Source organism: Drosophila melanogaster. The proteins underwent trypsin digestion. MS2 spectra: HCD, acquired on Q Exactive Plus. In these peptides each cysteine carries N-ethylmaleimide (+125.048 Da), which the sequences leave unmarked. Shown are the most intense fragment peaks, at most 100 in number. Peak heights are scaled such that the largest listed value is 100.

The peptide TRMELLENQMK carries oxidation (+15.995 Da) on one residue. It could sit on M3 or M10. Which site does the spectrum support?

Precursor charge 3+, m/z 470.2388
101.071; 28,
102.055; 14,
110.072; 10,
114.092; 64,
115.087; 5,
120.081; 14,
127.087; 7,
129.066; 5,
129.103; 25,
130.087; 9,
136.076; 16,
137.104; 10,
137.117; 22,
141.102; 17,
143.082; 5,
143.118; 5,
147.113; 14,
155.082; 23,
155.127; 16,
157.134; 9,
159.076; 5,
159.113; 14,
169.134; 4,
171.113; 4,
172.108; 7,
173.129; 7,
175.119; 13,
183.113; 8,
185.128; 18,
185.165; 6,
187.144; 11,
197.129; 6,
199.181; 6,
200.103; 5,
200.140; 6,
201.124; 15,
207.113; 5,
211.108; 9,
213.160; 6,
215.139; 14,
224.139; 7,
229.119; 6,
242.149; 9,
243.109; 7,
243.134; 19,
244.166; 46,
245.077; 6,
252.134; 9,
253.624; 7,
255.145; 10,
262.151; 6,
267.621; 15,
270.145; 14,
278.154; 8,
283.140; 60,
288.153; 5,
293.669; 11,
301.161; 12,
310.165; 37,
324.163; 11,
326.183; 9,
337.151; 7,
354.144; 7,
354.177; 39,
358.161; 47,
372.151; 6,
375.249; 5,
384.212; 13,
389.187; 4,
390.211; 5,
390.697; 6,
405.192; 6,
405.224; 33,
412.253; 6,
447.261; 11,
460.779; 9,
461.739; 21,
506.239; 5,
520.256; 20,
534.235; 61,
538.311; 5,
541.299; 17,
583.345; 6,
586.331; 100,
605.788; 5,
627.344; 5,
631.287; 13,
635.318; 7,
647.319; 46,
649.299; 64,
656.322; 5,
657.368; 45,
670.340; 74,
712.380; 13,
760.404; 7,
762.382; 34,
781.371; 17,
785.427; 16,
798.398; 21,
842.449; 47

The modification is assigned to M3: TRM[Oxidation]ELLENQMK. Looking at b(4) at 534.235, b(5) at 647.319 and y(5) at 649.299, the match is with M3, not with M10.

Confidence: 99%
Annotated peaks:
imm Q: 101.07
imm E: 102.06
y(1)-H2O: 129.10
y(1)-NH3: 130.09
y(1): 147.11
b(4)++: 267.62
y(2): 278.15
b(5)++: 324.16
y(3)-NH3: 389.19
b(3): 405.19
a(4): 506.24
y(4): 520.26
b(4): 534.24
y(5)-H2O: 631.29
b(5): 647.32
y(5): 649.30
b(6): 760.40
y(6): 762.38